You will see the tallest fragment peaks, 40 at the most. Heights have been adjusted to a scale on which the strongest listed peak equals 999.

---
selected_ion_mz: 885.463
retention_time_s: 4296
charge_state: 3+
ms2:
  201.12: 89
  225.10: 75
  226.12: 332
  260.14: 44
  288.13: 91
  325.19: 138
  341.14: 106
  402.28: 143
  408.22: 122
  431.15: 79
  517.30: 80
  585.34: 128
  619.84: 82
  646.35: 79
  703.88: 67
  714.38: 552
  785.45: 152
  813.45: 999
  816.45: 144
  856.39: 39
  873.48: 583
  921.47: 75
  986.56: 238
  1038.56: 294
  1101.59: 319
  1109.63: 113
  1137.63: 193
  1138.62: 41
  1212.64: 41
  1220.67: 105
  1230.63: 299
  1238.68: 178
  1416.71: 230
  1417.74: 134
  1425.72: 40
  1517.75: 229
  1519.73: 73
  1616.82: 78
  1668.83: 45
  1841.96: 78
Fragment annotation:
y3+ 402.28
y4+ 517.30
y5+ 646.35
y7+ 816.45
y8+ 873.48
y9+ 986.56
y10+ 1101.59
y11+ 1230.63
y12+ 1416.71
y13+ 1517.75
y14+ 1616.82
y16+ 1841.96
y16++ 921.47
b5+ 585.34
b6+ 714.38
b7+ 813.45
b9+ 1038.56
b10+ 1137.63
b11+ 1238.68
b11++ 619.84
b14+ 1668.83
b11-H2O+ 1220.67
b12-H2O++ 703.88
a7+ 785.45
a10+ 1109.63
int(TV) 201.12
int(PQ) 226.12
int(TW-CO) 260.14
int(TW) 288.13
int(VPQ) 325.19
int(WED) 431.15
Sequences that fit:
  RETVVEVPQVTWEDIGGLEDVKR (confidence 0.99)
Modifications: none | Calculated monoisotopic mass: 2653.3711 Da | Backbone bonds with an ion: 14 of 22 | Protein's organism: Homo sapiens | Observed mass: 2653.367 Da | Residues the ladder does not order: R1-V5, P8-Q9, G17-L18, V21-R23

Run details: This sample is of Homo sapiens origin. Sample conditions: clinical group: rheumatoid arthritis; material: CD4+ T cells; method: LC-MS/MS Q Exactive. MS/MS fragmentation: HCD.